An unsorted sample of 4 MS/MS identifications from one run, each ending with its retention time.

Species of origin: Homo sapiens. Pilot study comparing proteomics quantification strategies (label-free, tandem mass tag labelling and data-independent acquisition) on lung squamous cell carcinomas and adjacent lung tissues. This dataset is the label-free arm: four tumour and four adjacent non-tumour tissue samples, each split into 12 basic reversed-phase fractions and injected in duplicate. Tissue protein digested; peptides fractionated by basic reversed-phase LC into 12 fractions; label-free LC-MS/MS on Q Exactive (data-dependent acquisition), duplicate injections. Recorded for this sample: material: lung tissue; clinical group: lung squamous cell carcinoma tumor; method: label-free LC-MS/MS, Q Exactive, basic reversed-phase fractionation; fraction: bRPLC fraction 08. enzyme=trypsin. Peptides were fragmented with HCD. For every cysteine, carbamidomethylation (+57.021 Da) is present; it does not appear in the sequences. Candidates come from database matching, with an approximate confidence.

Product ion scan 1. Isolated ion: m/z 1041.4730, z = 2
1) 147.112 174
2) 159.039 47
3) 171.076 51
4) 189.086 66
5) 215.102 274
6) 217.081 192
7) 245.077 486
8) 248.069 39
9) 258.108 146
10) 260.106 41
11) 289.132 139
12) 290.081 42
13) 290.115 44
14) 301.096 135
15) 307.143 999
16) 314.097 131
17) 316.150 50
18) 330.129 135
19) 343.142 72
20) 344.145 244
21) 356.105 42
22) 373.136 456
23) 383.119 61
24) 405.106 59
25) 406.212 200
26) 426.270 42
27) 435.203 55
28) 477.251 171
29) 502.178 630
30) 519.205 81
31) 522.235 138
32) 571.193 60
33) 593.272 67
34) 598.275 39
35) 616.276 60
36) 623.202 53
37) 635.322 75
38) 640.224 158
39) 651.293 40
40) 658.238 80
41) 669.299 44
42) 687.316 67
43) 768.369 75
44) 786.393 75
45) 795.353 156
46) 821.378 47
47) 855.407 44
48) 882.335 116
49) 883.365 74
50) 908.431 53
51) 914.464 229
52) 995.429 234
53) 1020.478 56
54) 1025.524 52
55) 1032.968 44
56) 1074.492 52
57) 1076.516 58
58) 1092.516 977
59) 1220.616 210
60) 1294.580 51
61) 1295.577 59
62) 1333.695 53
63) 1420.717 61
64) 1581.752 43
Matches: {"[Carbamyl]-DVDECSLKPSICGTAVCK": "very high, 99%"}
Assignments:
1) 147.112 174 <y1>
2) 159.039 47 <b1>
3) 171.076 51 <?>
4) 189.086 66 <?>
5) 215.102 274 <internal-VD>
6) 217.081 192 <internal-DE-28>
7) 245.077 486 <internal-DE>
8) 248.069 39 <internal-CS>
9) 258.108 146 <b2>
10) 260.106 41 <internal-VC>
11) 289.132 139 <y2-18>
12) 290.081 42 <internal-EC>
13) 290.115 44 <y2-17>
14) 301.096 135 <?>
15) 307.143 999 <y2>
16) 314.097 131 <?>
17) 316.150 50 <?>
18) 330.129 135 <?>
19) 343.142 72 <?>
20) 344.145 244 <internal-VDE>
21) 356.105 42 <?>
22) 373.136 456 <b3>
23) 383.119 61 <?>
24) 405.106 59 <internal-DEC>
25) 406.212 200 <y3>
26) 426.270 42 <internal-SLKP>
27) 435.203 55 <?>
28) 477.251 171 <y4>
29) 502.178 630 <b4>
30) 519.205 81 <?>
31) 522.235 138 <?>
32) 571.193 60 <?>
33) 593.272 67 <?>
34) 598.275 39 <?>
35) 616.276 60 <internal-PSICGT>
36) 623.202 53 <?>
37) 635.322 75 <y6>
38) 640.224 158 <?>
39) 651.293 40 <?>
40) 658.238 80 <?>
41) 669.299 44 <?>
42) 687.316 67 <?>
43) 768.369 75 <?>
44) 786.393 75 <?>
45) 795.353 156 <y7>
46) 821.378 47 <?>
47) 855.407 44 <y15(2+)>
48) 882.335 116 <?>
49) 883.365 74 <?>
50) 908.431 53 <y8>
51) 914.464 229 <?>
52) 995.429 234 <?>
53) 1020.478 56 <?>
54) 1025.524 52 <?>
55) 1032.968 44 <parent-17(2+)>
56) 1074.492 52 <y10-18>
57) 1076.516 58 <?>
58) 1092.516 977 <y10>
59) 1220.616 210 <y11>
60) 1294.580 51 <?>
61) 1295.577 59 <?>
62) 1333.695 53 <y12>
63) 1420.717 61 <y13>
64) 1581.752 43 <?>
Elution time: 25.2 minutes

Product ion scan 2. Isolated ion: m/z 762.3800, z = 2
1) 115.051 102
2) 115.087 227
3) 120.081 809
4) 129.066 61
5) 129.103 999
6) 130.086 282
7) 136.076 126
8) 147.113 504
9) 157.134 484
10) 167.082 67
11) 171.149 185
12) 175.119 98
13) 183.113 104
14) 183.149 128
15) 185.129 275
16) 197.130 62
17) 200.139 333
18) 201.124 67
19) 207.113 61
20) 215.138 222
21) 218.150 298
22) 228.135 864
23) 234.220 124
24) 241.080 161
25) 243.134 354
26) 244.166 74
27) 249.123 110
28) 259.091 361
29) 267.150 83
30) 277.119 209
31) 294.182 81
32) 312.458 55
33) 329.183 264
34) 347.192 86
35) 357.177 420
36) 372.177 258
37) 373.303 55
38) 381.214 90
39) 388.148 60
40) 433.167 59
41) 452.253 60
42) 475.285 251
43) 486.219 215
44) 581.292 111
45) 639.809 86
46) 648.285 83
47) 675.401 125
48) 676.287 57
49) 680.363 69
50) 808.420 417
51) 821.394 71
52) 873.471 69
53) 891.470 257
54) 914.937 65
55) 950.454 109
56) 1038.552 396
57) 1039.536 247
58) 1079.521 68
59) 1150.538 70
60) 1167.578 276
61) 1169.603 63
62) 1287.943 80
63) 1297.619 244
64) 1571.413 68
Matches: {"[Carbamyl]-AIEEFESSLKEAK": "very high, 99%"}
Assignments:
1) 115.051 102 <b1>
2) 115.087 227 <?>
3) 120.081 809 <imm. F>
4) 129.066 61 <?>
5) 129.103 999 <y1-18>
6) 130.086 282 <y1-17>
7) 136.076 126 <?>
8) 147.113 504 <y1>
9) 157.134 484 <?>
10) 167.082 67 <?>
11) 171.149 185 <?>
12) 175.119 98 <?>
13) 183.113 104 <?>
14) 183.149 128 <?>
15) 185.129 275 <?>
16) 197.130 62 <?>
17) 200.139 333 <a2>
18) 201.124 67 <y2-17>
19) 207.113 61 <?>
20) 215.138 222 <internal-IE-28>
21) 218.150 298 <y2>
22) 228.135 864 <b2>
23) 234.220 124 <?>
24) 241.080 161 <internal-EE-18>
25) 243.134 354 <internal-IE>
26) 244.166 74 <?>
27) 249.123 110 <internal-EF-28>
28) 259.091 361 <internal-EE>
29) 267.150 83 <?>
30) 277.119 209 <internal-EF>
31) 294.182 81 <?>
32) 312.458 55 <?>
33) 329.183 264 <a3>
34) 347.192 86 <y3>
35) 357.177 420 <b3>
36) 372.177 258 <internal-IEE>
37) 373.303 55 <?>
38) 381.214 90 <?>
39) 388.148 60 <?>
40) 433.167 59 <?>
41) 452.253 60 <?>
42) 475.285 251 <y4>
43) 486.219 215 <b4>
44) 581.292 111 <?>
45) 639.809 86 <y11-18(2+)>
46) 648.285 83 <?>
47) 675.401 125 <y6>
48) 676.287 57 <?>
49) 680.363 69 <?>
50) 808.420 417 <?>
51) 821.394 71 <?>
52) 873.471 69 <y8-18>
53) 891.470 257 <y8>
54) 914.937 65 <?>
55) 950.454 109 <?>
56) 1038.552 396 <y9>
57) 1039.536 247 <?>
58) 1079.521 68 <?>
59) 1150.538 70 <?>
60) 1167.578 276 <y10>
61) 1169.603 63 <?>
62) 1287.943 80 <?>
63) 1297.619 244 <?>
64) 1571.413 68 <?>
Elution time: 50.8 minutes

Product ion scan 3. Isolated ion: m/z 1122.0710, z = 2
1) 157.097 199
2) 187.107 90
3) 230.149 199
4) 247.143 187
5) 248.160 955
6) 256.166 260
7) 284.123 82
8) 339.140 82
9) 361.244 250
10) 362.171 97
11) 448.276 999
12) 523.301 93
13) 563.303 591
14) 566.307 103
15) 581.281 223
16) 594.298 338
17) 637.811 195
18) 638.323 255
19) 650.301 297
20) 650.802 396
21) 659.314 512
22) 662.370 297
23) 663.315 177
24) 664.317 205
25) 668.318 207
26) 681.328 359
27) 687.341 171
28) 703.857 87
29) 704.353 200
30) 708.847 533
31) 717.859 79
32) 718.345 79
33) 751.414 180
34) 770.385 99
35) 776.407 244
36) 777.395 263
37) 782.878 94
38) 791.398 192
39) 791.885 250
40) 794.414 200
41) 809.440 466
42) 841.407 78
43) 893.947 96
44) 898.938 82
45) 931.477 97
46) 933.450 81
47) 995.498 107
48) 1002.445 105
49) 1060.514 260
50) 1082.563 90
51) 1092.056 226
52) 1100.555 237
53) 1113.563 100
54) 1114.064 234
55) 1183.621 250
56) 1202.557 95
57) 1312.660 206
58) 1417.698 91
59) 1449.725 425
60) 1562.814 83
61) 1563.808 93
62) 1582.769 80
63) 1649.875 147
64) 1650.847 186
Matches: {"[Carbamyl]-LVSNHSLHETSSVFVDSLTK": "very high, 99%"}
Assignments:
1) 157.097 199 <b1>
2) 187.107 90 <internal-VS>
3) 230.149 199 <y2-18>
4) 247.143 187 <internal-VF>
5) 248.160 955 <y2>
6) 256.166 260 <b2>
7) 284.123 82 <?>
8) 339.140 82 <internal-SNH>
9) 361.244 250 <y3>
10) 362.171 97 <internal-FVD>
11) 448.276 999 <y4>
12) 523.301 93 <?>
13) 563.303 591 <y5>
14) 566.307 103 <a5>
15) 581.281 223 <b10(2+)>
16) 594.298 338 <b5>
17) 637.811 195 <?>
18) 638.323 255 <?>
19) 650.301 297 <?>
20) 650.802 396 <?>
21) 659.314 512 <b12-18(2+)>
22) 662.370 297 <y6>
23) 663.315 177 <b6-18>
24) 664.317 205 <?>
25) 668.318 207 <b12(2+)>
26) 681.328 359 <b6>
27) 687.341 171 <?>
28) 703.857 87 <?>
29) 704.353 200 <?>
30) 708.847 533 <b13-18(2+)>
31) 717.859 79 <b13(2+)>
32) 718.345 79 <?>
33) 751.414 180 <?>
34) 770.385 99 <?>
35) 776.407 244 <b7-18>
36) 777.395 263 <b7-17>
37) 782.878 94 <b14-17(2+)>
38) 791.398 192 <?>
39) 791.885 250 <?>
40) 794.414 200 <b7>
41) 809.440 466 <y7>
42) 841.407 78 <?>
43) 893.947 96 <y16(2+)>
44) 898.938 82 <?>
45) 931.477 97 <b8>
46) 933.450 81 <?>
47) 995.498 107 <?>
48) 1002.445 105 <?>
49) 1060.514 260 <b9>
50) 1082.563 90 <y10>
51) 1092.056 226 <?>
52) 1100.555 237 <?>
53) 1113.563 100 <parent-17(2+)>
54) 1114.064 234 <parent-17(2+) iso1>
55) 1183.621 250 <y11>
56) 1202.557 95 <?>
57) 1312.660 206 <y12>
58) 1417.698 91 <?>
59) 1449.725 425 <y13>
60) 1562.814 83 <y14>
61) 1563.808 93 <y14 iso1>
62) 1582.769 80 <?>
63) 1649.875 147 <?>
64) 1650.847 186 <?>
Elution time: 41.8 minutes

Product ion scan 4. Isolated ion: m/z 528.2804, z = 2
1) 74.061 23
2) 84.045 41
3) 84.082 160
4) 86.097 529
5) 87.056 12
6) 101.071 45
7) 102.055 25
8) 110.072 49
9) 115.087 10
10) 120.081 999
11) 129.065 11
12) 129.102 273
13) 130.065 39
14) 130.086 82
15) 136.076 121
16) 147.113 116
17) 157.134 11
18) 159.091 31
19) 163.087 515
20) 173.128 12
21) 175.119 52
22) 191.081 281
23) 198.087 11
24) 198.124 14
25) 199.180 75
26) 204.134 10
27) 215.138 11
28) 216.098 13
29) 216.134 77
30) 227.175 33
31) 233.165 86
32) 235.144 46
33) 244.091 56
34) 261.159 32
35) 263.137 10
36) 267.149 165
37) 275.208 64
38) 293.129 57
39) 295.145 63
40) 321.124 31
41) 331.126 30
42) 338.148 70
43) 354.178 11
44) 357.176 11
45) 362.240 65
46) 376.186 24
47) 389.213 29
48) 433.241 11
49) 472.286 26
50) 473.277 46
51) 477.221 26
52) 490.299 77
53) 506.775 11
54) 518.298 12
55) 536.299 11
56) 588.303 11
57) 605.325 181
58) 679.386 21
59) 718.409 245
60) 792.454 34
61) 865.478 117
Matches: {"[Carbamyl]-FFIDQSKK": "very high, 99%"}
Assignments:
1) 74.061 23 <?>
2) 84.045 41 <imm. Q-17>
3) 84.082 160 <imm. K-17>
4) 86.097 529 <imm. L/I>
5) 87.056 12 <?>
6) 101.071 45 <imm. Q>
7) 102.055 25 <?>
8) 110.072 49 <?>
9) 115.087 10 <?>
10) 120.081 999 <imm. F>
11) 129.065 11 <?>
12) 129.102 273 <y1-18>
13) 130.065 39 <?>
14) 130.086 82 <y1-17>
15) 136.076 121 <?>
16) 147.113 116 <y1>
17) 157.134 11 <?>
18) 159.091 31 <?>
19) 163.087 515 <a1>
20) 173.128 12 <?>
21) 175.119 52 <?>
22) 191.081 281 <b1>
23) 198.087 11 <internal-QS-18>
24) 198.124 14 <internal-SK-18>
25) 199.180 75 <?>
26) 204.134 10 <?>
27) 215.138 11 <?>
28) 216.098 13 <internal-QS>
29) 216.134 77 <internal-SK>
30) 227.175 33 <?>
31) 233.165 86 <internal-FI-28>
32) 235.144 46 <?>
33) 244.091 56 <internal-DQ>
34) 261.159 32 <internal-FI>
35) 263.137 10 <?>
36) 267.149 165 <?>
37) 275.208 64 <y2>
38) 293.129 57 <?>
39) 295.145 63 <?>
40) 321.124 31 <?>
41) 331.126 30 <internal-DQS>
42) 338.148 70 <b2>
43) 354.178 11 <?>
44) 357.176 11 <internal-IDQ>
45) 362.240 65 <y3>
46) 376.186 24 <internal-FID>
47) 389.213 29 <?>
48) 433.241 11 <y7(2+)>
49) 472.286 26 <y4-18>
50) 473.277 46 <?>
51) 477.221 26 <?>
52) 490.299 77 <y4>
53) 506.775 11 <?>
54) 518.298 12 <?>
55) 536.299 11 <?>
56) 588.303 11 <y5-17>
57) 605.325 181 <y5>
58) 679.386 21 <?>
59) 718.409 245 <y6>
60) 792.454 34 <?>
61) 865.478 117 <y7>
Elution time: 34.5 minutes